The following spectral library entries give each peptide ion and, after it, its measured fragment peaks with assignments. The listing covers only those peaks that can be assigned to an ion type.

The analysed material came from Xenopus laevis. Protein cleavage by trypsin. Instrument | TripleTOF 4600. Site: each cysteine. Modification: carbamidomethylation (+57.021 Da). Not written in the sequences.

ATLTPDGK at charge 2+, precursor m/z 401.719
204.133,9% [y2]
319.167,21% [y3]
392.713,34% [prec-H2O^2+]
416.215,86% [y4]
499.261,6% [y5-H2O]
517.267,38% [y5]
612.335,24% [y6-H2O]
630.349,84% [y6]
713.394,4% [y7-H2O]
731.400,4% [y7]
802.434,100% [prec]
Conf.: 99%

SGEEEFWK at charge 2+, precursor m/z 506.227
274.104,18% [b3]
333.196,78% [y2]
403.143,18% [b4]
480.264,70% [y3]
738.349,87% [y5]
849.375,18% [y6-H2O]
867.401,100% [y6]
906.394,18% [y7-H2O]
Conf.: 99%

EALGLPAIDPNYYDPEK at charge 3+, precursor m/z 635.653
276.154,11% [y2]
282.181,12% [int. LPA]
296.158,38% [b3-H2O]
353.180,44% [b4-H2O]
371.188,22% [b4]
373.208,100% [y3]
375.167,13% [int. PNY]
397.207,95% [int. PAID]
456.285,20% [a5]
466.259,15% [b5-H2O]
471.209,8% [y4-NH3]
484.276,27% [b5]
488.244,24% [y4]
581.326,7% [b6]
651.305,59% [y5]
653.257,46% [int. PNYYD]
814.366,37% [y6]
880.474,8% [b9]
928.413,36% [y7]
1008.439,11% [y8-NH3]
1025.469,63% [y8]
1091.575,2% [b11]
1140.503,39% [y9]
1421.668,46% [y12]
Conf.: 99%

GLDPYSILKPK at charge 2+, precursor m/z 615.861
372.266,43% [y3]
685.460,100% [y6]
746.366,30% [b7]
848.536,40% [y7]
945.595,100% [y8]
1060.600,80% [y9]
Conf.: 99%